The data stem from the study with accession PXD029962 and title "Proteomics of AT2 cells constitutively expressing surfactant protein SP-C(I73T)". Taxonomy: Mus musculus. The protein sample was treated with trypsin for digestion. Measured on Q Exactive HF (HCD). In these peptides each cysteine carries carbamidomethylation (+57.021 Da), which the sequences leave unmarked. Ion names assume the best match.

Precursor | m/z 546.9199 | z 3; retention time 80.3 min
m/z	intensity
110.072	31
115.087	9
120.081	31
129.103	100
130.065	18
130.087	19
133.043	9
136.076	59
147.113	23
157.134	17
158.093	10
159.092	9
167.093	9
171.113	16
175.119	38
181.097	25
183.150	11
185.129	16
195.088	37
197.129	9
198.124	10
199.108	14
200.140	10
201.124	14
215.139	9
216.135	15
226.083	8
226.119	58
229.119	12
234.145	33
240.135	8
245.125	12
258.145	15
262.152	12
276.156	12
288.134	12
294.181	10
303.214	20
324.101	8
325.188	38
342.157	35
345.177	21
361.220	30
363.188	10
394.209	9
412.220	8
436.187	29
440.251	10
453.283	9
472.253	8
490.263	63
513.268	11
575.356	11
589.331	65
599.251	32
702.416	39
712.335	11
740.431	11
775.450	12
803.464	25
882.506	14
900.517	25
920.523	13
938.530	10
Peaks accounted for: 147.113 is y1 | 276.156 is y2 | 436.187 is y3 | 599.251 is y4 | 712.335 is y5 | 195.088 is b2 | 342.157 is b3 | 129.103 is y1-H2O | 130.087 is y1-NH3 | 258.145 is y2-H2O | 167.093 is a2 | 110.072 is immonium H | 120.081 is immonium F | 133.043 is immonium C(cam) | 136.076 is immonium Y | 159.092 is immonium W
Rank 1: GHFWVGNELYCEK
Confidence: 99%
Elemental formula: C75H103N19O21S | Calculated monoisotopic mass: 1637.7297 Da | Mass error: +5.0 ppm | Share of listed intensity explained: 34% | Observed mass: 1637.738 Da
Likely co-fragmented peptide: KVPQVSTPTLVEVSR, charge 3, m/z 547.32; its peaks: 175.119 is y1 | 262.152 is y2 | 361.220 is y3 | 453.283 is b4 | 490.263 is y4 | 589.331 is y5 | 702.416 is y6 | 740.431 is b7 | 803.464 is y7 | 900.517 is y8 | 938.530 is b9